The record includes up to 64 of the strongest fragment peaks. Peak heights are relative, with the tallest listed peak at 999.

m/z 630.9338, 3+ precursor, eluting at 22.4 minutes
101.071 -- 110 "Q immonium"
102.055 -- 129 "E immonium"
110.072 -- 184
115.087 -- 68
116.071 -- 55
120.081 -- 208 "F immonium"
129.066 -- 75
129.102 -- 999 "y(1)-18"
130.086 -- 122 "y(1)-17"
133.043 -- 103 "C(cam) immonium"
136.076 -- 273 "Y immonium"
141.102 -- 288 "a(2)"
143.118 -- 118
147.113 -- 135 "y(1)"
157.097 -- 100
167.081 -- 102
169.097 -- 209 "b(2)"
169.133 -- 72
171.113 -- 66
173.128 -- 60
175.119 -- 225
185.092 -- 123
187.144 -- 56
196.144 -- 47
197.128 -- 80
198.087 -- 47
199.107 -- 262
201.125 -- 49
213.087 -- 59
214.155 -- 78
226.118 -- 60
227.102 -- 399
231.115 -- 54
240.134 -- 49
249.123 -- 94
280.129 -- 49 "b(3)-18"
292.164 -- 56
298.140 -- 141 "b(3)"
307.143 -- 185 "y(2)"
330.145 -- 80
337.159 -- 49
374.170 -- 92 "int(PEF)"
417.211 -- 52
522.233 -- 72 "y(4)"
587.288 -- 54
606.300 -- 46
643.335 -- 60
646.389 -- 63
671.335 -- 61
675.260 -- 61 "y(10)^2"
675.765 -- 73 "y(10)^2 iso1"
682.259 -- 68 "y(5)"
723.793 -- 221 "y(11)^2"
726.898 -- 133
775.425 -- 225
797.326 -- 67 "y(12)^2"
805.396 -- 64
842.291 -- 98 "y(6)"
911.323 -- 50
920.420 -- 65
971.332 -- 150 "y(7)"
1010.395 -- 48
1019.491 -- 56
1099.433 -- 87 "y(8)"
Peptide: APEFPSYKEC(cam)C(cam)SQC(cam)K
Estimated confidence: 0.99
Formula: C79H119N21O27S3
Mass error: +2.6 ppm
Protein: Ubiquitin carboxyl-terminal hydrolase 48 (USP48, Q86UV5)
Residues: 682-696
Likely also present: QIVDAQAVC(cam)TR (2+), giving y(1) 175.119, y(5) 606.300, y(7) 805.396, y(8) 920.420, y(9) 1019.491

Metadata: The sample derives from Homo sapiens. The sample: material: peripheral blood mononuclear cells; treatment: inflammatory stimulation; extract: nuclear proteins; method: Q Exactive LC-MS/MS. Protease: trypsin. Ions fragmented via HCD.